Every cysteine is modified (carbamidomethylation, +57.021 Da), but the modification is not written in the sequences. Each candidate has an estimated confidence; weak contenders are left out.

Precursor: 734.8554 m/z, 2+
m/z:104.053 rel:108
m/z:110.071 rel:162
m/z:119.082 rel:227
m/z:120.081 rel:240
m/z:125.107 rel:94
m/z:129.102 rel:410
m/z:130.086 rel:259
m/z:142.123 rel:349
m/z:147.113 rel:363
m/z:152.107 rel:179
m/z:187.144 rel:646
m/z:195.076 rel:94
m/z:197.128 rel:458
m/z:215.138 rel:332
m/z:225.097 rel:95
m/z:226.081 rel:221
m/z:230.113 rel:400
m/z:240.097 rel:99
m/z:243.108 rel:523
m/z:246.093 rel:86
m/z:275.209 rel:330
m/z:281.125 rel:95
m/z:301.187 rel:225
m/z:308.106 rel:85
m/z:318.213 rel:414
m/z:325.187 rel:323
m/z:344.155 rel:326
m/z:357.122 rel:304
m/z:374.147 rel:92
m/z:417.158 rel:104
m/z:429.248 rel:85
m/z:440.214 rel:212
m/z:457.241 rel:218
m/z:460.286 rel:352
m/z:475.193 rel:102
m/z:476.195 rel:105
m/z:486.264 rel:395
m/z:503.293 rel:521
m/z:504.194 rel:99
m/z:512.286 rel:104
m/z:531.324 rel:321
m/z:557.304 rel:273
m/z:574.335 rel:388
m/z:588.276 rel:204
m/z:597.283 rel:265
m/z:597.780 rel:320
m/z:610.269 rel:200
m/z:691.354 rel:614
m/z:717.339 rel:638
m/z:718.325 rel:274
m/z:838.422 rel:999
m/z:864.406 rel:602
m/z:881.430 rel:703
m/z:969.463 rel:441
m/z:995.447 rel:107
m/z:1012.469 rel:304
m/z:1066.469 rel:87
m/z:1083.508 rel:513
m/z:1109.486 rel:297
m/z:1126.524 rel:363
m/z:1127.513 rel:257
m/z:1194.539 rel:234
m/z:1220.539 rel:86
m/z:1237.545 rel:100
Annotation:
147.113  y1
318.213  y2
503.293  y4
574.335  y5
881.430  y7
1012.469  y8
1126.524  y9
215.138  b2
457.241  b4
588.276  b5
129.102  y1-H2O
130.086  y1-NH3
301.187  y2-NH3
429.248  y3-NH3
486.264  y4-NH3
557.304  y5-NH3
864.406  y7-NH3
995.447  y8-NH3
1109.486  y9-NH3
1237.545  y10-NH3
197.128  b2-H2O
325.187  b3-H2O
440.214  b4-NH3
717.339  b6-H2O
718.325  b6-NH3
187.144  a2
230.113  int(TQ)
243.108  int(QN)
246.093  int(NM)
308.106  int(FC)
344.155  int(TQN)
374.147  int(QNM)
417.158  int(CAGQ)
475.193  int(TQNM)
104.053  immonium M
120.081  immonium F
Best hit: LTQNMFCAGQK[Carbamyl]K
Confidence in the match: fair, 80%
Precursor neutral mass: 1467.696 Da

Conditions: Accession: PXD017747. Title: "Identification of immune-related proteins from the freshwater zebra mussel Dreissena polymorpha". The origin of the sample is Dreissena polymorpha. Proteins were subjected to digestion with trypsin. Spectra were acquired on Q Exactive HF.